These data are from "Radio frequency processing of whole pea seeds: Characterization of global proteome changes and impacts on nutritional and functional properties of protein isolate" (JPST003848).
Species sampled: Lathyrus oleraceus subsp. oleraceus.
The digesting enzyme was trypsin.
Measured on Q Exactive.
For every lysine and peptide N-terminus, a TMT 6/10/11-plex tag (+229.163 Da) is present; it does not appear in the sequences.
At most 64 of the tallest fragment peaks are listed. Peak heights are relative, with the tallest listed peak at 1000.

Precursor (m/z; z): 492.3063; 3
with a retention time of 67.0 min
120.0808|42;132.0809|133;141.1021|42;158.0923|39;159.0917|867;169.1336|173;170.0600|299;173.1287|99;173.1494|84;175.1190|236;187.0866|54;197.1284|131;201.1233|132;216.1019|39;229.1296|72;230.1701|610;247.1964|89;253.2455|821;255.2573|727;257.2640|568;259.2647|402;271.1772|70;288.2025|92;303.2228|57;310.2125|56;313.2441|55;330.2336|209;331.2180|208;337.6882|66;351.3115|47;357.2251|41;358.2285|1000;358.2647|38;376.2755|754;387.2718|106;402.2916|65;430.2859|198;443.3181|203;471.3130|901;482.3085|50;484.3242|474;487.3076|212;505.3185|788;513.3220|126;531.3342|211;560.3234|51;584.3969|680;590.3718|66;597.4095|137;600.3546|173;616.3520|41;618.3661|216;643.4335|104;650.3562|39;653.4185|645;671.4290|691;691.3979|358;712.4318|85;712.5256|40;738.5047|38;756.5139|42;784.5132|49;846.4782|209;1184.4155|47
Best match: QILSIWEK
Estimated confidence: 99%
Modified residues: only the fixed ones
Calculated monoisotopic mass: 1473.8961 Da
Explained intensity: 55%
Backbone bonds with an ion: 7 of 7
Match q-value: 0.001
Source protein: fructokinase (KIW84_057973, A0A9D4X4P7)
Observed mass: 1473.897 Da
Order not fixed by the main ion series: none
Explained peaks: imm(W) 159.0917 | internal LS-CO 173.1287 | internal LS 201.1233 | intact tag 230.1701 | a1 330.2336 | y3-NH3++ 337.6882 | b1 358.2285 | y1-H2O 358.2647 | y1 376.2755 | a2 443.3181 | b2 471.3130 | y2-H2O 487.3076 | y2 505.3185 | b3 584.3969 | a4 643.4335 | b4-H2O 653.4185 | b4 671.4290 | y3 691.3979 | a5 756.5139 | b5 784.5132